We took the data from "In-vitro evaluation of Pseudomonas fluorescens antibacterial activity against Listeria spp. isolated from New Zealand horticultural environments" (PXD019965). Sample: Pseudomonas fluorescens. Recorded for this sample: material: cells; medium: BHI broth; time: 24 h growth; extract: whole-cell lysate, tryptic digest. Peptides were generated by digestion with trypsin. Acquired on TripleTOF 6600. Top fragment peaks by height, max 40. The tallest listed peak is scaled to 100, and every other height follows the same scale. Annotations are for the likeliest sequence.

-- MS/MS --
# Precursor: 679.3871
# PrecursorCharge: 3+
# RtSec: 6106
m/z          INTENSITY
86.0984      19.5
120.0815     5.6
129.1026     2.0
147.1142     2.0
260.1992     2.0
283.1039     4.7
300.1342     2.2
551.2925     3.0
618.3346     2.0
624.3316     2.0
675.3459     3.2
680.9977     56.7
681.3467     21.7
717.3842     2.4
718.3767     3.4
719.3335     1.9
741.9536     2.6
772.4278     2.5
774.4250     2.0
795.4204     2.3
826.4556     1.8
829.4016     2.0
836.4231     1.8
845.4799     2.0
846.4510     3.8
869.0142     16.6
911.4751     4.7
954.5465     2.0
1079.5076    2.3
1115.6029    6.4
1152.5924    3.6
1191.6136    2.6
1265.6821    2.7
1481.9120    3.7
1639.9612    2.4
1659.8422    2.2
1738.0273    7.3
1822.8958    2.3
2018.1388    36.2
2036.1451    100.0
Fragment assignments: 86.0984 imm. L/I, 869.0142 y16++, 283.1039 b3-NH3, 1481.9120 y13, 1191.6136 b12-NH3, 1639.9612 y15, 300.1342 b3, 260.1992 y2, 129.1026 y1-H2O, 147.1142 y1, 954.5465 y18++
Likeliest peptide: QGNPSAAIARLEQDLLVLK
Estimated probability: 90%
Other contenders: none
Modifications: none | Theoretical neutral mass: 2035.1426 Da | Precursor mass error: -1.5 ppm | Bond coverage: 6 of 18